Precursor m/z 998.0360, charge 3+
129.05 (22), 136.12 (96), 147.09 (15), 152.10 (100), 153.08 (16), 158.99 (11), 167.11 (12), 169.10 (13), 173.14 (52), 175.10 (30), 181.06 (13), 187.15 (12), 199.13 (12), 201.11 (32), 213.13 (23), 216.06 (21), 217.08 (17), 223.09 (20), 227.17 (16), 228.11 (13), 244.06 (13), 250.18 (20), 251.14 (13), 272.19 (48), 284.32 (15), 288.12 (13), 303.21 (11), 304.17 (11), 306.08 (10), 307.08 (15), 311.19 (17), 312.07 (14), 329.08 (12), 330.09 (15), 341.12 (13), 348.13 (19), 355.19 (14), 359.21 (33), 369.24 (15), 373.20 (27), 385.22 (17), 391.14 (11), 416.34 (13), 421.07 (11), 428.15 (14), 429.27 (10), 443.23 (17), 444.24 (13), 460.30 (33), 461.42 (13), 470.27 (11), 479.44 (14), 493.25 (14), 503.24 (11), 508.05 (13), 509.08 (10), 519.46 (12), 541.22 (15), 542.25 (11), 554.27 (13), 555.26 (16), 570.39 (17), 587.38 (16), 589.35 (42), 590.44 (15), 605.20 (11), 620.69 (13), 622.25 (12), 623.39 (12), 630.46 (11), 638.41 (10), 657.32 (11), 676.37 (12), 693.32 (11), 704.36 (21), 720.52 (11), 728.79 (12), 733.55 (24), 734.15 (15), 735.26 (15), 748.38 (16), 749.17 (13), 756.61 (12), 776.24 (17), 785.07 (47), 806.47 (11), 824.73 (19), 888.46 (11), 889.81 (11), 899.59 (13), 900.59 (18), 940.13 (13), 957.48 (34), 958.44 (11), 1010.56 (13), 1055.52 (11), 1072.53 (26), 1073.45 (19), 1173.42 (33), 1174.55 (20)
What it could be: unknown
Precursor neutral mass: 2991.086 Da

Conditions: Sample species: Mus musculus. Acquisition was done on Orbitrap Fusion Lumos. Low-resolution MS/MS; allow 0.5 m/z on fragment masses.